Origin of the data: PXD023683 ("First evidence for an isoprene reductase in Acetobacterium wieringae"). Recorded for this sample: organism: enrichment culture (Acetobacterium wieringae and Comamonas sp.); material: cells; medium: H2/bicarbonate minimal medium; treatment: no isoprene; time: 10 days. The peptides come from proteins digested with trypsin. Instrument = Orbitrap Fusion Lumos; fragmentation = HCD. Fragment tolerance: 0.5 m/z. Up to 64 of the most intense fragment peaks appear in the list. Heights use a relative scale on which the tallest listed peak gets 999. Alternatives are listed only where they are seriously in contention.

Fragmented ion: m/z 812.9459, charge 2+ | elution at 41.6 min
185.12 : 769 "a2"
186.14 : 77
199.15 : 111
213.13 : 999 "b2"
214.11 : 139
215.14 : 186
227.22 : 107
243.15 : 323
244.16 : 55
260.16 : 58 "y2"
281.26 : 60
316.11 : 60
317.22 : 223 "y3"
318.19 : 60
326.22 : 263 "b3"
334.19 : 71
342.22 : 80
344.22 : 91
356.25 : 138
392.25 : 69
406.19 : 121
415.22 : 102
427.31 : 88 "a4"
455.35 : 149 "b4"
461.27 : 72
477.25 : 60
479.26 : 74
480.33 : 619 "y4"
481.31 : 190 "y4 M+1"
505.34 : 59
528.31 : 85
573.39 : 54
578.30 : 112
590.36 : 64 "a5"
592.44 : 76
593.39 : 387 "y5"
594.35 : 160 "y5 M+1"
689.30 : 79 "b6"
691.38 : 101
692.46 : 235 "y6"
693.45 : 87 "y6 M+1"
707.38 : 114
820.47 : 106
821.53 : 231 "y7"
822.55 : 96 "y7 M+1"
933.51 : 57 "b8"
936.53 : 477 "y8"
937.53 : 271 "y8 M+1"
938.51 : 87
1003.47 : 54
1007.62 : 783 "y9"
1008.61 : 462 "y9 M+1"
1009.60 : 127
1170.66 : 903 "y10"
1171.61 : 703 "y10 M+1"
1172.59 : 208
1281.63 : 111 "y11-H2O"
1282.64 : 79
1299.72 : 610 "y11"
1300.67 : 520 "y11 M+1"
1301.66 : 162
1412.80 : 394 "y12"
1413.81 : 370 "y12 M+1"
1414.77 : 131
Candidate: VLLEYADEVIYGLK - near certain
Molecular formula: C77H121N15O23
Calculated mass: 1623.8760 Da
Precursor error: +0.8 ppm
Share of listed intensity explained: 74%
Cleavages seen: 11 of 13
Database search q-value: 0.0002
Observed mass: 1623.877 Da
Order taken from the database: V1-L2, L13-K14